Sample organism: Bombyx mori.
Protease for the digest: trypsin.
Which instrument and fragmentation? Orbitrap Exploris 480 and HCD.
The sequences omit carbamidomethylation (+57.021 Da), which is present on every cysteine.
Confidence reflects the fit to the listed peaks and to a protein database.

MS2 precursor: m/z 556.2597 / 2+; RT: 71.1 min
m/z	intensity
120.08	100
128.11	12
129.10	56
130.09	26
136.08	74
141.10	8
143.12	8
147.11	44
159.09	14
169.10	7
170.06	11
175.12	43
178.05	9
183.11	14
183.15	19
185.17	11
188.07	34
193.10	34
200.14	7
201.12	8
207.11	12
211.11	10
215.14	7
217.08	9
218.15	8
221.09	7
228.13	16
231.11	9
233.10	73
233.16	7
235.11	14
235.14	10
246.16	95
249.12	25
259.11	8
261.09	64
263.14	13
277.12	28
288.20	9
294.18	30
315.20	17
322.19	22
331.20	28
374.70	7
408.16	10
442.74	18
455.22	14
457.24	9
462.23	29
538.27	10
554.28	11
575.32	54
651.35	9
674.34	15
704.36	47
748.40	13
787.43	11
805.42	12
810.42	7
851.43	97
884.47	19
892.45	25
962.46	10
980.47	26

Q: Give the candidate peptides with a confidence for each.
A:
#1 MEFEITDAR (prob. 99%)

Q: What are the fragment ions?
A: 120.08 = immonium F, 175.12 = y1, 215.14 = int IT, 217.08 = int TD, 233.10 = a2, 246.16 = y2, 249.12 = int EF-CO, 259.11 = int EF-H2O, 261.09 = b2, 277.12 = int EF, 408.16 = b3, 462.23 = y4, 575.32 = y5, 704.36 = y6, 851.43 = y7, 962.46 = y8-H2O, 980.47 = y8

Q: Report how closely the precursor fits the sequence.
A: Error in ppm: +3.0 (calculated m/z 556.2581).

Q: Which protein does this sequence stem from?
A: NADP-dependent oxidoreductase domain-containing protein (A0A8R2R4L8), residues 32 to 40 (shared; other genes: 1).

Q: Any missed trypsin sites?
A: Count: 0.